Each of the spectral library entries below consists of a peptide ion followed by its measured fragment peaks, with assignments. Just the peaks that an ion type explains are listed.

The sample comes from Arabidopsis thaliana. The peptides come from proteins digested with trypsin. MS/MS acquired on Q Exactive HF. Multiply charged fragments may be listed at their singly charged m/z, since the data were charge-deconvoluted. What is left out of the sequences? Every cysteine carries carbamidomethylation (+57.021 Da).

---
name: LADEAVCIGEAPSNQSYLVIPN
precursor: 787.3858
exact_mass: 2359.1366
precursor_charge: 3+
masses: [213.087, 230.114, 300.155, 316.114, 343.198, 364.188, 387.151, 427.194, 429.198, 460.185, 463.254, 500.234, 514.226, 599.304, 677.288, 759.333, 854.406, 872.417, 929.437, 1058.482, 1129.520, 1555.698, 1625.721, 1642.739]
heights: [85, 999, 37, 37, 68, 20, 26, 63, 24, 27, 22, 68, 32, 119, 30, 92, 28, 130, 23, 66, 112, 28, 29, 34]
annotation: ["y2-NH3", "y2", "b3", "int(ADE)", "y3", "int(SYL)", "int(ADEA)", "int(PSNQ)", "b4", "int(EAVC)", "int(SYLV)", "b5", "int(PSNQS)", "b6", "int(PSNQSY)", "b7", "b8-H2O", "b8", "b9", "b10", "b11", "b15", "b16-NH3", "b16"]
Match confidence: 0.99

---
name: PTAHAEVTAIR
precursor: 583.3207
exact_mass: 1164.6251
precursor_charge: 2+
masses: [86.097, 110.072, 171.113, 175.119, 181.095, 199.108, 209.104, 252.134, 270.146, 338.147, 379.208, 407.204, 450.246, 460.286, 478.243, 559.356, 574.813, 607.288, 688.401, 759.436, 896.495, 967.533, 1050.571, 1068.584, 1165.637]
heights: [49, 73, 41, 64, 41, 36, 52, 45, 26, 25, 52, 56, 17, 28, 29, 44, 23, 20, 123, 257, 388, 220, 32, 153, 999]
annotation: ["immonium L/I", "immonium H", "a2", "y1", "b2-H2O", "b2", "int(AH)", "b3-H2O", "b3", "int(HAE)", "a4", "b4", "a5", "y4", "b5", "y5", "parent-NH3^2+", "b6", "y6", "y7", "y8", "y9", "y10-H2O", "y10", "parent"]
Match confidence: 0.99